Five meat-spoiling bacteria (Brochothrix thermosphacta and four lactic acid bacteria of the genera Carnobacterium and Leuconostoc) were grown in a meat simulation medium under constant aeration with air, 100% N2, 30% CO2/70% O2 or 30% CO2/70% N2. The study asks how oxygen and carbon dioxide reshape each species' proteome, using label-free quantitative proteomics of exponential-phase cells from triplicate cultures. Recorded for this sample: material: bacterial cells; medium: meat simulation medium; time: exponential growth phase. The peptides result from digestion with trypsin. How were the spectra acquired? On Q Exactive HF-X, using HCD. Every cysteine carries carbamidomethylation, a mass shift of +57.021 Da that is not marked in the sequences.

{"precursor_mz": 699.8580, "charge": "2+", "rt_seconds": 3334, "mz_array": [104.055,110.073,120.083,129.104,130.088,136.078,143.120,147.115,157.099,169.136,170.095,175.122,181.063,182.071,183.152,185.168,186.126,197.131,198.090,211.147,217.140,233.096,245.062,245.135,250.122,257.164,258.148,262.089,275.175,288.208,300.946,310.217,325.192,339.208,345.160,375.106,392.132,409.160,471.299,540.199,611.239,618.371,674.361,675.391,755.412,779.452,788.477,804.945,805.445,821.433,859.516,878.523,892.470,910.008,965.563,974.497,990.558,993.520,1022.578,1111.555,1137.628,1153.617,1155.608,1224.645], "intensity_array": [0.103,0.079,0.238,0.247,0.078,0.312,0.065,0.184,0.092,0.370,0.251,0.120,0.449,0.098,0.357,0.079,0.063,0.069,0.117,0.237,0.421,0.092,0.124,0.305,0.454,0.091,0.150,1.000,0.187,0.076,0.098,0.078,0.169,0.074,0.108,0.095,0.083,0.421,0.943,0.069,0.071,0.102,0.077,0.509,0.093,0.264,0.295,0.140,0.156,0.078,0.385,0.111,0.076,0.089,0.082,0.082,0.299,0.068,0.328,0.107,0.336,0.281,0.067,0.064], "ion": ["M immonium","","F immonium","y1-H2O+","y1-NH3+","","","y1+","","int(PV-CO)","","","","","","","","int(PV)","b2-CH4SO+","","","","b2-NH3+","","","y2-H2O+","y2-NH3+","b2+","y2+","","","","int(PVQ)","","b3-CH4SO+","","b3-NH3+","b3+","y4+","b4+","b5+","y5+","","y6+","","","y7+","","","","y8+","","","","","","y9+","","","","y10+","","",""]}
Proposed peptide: NM(ox)FMALGFPVQK (confidence 99%)
Formula: C64H99N15O16S2
Matched intensity: 53%
Backbone bonds with an ion: 9 of 11
Protein match: Pseudouridine synthase (RAK27_17460, A0AAW9KBC3)
Neutral mass: 1397.701 Da
Stretches of unproven order: N1-M2, P9-V10
Further peaks fit a co-eluting peptide: LMMGSVSQYIIR, 2+, precursor 699.38. Ions: 175.12 (y1+); 245.14 (b2+); 288.21 (y2+); 779.45 (y6+); 878.52 (y7+); 1022.58 (y9+); 1153.62 (y10+)